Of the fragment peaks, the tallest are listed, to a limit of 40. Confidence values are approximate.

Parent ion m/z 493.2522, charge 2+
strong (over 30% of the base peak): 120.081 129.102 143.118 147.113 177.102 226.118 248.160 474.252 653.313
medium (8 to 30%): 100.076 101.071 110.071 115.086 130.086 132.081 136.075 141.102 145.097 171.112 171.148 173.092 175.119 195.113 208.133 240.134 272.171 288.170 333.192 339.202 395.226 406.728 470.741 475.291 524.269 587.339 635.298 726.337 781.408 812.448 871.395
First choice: [Carbamidomethyl]-FKEEFTK (probable, 85%); something else (outside chance, 15%)
PTMs: carbamidomethylation on the N-terminus | Precursor mass error: -1.8 ppm | Explained intensity: 46% | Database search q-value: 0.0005
Labelled peaks: {"imm F": 120.081, "y1-H2O": 129.102, "y1-NH3": 130.086, "y1": 147.113, "a1": 177.102, "y2": 248.160, "b2": 333.192, "y3": 395.226, "y4": 524.269, "y5-H2O": 635.298, "y5": 653.313, "y6": 781.408}

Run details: Enzyme used for proteolysis: trypsin. How were the spectra acquired? On Q Exactive, using HCD.